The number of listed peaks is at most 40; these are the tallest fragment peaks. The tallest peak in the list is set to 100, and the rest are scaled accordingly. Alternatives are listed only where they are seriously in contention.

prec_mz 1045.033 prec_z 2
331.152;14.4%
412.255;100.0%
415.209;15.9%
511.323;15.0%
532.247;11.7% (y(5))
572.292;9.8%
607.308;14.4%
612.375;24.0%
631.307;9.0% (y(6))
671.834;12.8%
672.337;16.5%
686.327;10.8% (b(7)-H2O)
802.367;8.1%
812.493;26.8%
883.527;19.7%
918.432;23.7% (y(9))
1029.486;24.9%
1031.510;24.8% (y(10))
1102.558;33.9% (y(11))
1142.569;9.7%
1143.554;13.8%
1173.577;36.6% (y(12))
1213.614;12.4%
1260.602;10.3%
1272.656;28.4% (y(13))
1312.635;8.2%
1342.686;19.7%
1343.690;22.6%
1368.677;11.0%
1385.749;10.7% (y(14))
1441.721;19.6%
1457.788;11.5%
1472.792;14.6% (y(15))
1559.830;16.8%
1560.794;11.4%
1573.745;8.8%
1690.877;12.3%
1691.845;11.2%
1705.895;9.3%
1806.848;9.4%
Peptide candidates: {"ALAETMSLVAAITDAVGQDGR": 0.90}
Mods: none
Backbone bonds with an ion: 9 of 20
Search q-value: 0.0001
Taxon: Myxococcus xanthus
Measured neutral mass: 2088.051 Da
Residues the ladder does not order: A1-M6, T13-A15, G17-R21

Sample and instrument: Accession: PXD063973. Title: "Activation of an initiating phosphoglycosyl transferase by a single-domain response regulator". Species of origin: Myxococcus xanthus DK 1622. Sample conditions: strain: DK1622 background; material: cells. Proteolytic enzyme: trypsin. Fragmentation: HCD; instrument: Orbitrap Exploris 480.